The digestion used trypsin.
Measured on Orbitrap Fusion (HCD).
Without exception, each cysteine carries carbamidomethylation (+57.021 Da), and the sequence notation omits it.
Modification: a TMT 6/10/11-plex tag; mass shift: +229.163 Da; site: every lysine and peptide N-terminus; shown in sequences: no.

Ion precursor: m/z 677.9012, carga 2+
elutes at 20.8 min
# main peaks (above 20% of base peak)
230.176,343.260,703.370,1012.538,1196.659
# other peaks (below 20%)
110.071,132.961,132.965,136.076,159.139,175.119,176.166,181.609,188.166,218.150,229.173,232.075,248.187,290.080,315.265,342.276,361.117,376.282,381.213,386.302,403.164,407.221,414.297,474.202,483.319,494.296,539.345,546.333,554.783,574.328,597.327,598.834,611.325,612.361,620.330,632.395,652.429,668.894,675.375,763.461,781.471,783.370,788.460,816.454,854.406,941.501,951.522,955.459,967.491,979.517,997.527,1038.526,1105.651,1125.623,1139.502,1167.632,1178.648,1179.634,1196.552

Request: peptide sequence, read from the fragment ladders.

The neutral mass calculated from the precursor m/z 677.9012 and charge 2+ is 1353.788 Da.

We read the y series from the C-terminus, starting from water plus a proton (19.018):
y1 376.282: +357.264 = K(+229.16)
y2 539.345: +163.063 = Y
y3 652.429: +113.084 = L/I
y4 781.471: +129.042 = E
y5 941.501: +160.030 = C(+57.02)
y6 1012.538: +71.037 = A
The last y ion falls 342.26 short of MH+, which corresponds to L/I with the terminal +229.16

The b series goes from the N-terminus, and its starting value is a proton (1.007):
b1 343.260: +342.253 = L/I with the terminal +229.16
b2 414.297: +71.037 = A
b3 574.328: +160.031 = C(+57.02)
b4 703.370: +129.042 = E
b5 816.454: +113.084 = L/I
b6 979.517: +163.063 = Y
Last b ion to MH+ minus water: 357.27 = K(+229.16)

LACELYK, calculated mass 1353.773 Da, is the peptide that was matched. Note that the steps do not separate L from I.

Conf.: 0.99
Assignments: 136.076 Imm-Y, 232.075 internal-AC, 290.080 internal-CE, 315.265 a1, 343.260 b1, 376.282 y1, 386.302 a2, 414.297 b2, 539.345 y2, 546.333 a3, 574.328 b3, 652.429 y3, 668.894 parent-H2O 2+, 675.375 a4, 703.370 b4, 763.461 y4-H2O, 781.471 y4, 788.460 a5, 816.454 b5, 941.501 y5, 951.522 a6, 979.517 b6, 1012.538 y6